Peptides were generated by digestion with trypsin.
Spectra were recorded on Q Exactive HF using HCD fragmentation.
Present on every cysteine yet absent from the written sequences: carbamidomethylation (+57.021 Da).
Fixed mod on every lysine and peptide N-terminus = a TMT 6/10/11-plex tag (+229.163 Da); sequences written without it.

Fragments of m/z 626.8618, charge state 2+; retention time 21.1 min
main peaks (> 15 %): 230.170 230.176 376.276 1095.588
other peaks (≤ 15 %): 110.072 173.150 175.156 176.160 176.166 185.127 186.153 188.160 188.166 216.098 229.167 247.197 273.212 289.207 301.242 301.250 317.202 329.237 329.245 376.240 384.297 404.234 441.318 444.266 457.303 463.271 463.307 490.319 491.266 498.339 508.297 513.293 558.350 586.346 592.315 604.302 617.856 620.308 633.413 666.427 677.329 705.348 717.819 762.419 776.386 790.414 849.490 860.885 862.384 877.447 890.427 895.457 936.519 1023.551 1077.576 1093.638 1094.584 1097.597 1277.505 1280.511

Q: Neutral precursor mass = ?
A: 1251.709 Da, obtained as 2 × (m/z − 1.00728).

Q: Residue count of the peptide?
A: Length: 8 residues.

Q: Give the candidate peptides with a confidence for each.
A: SSSEGLSK, near certain

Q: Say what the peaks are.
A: 230.17: tag ion, 289.21: a1, 317.20: b1, 376.24: a2, 376.28: y1, 404.23: b2, 463.27: a3, 463.31: y2, 491.27: b3, 592.32: a4, 617.86: parent-H2O++, 620.31: b4, 633.41: y4, 677.33: b5, 762.42: a6, 790.41: b6, 849.49: y6, 877.45: b7, 936.52: y7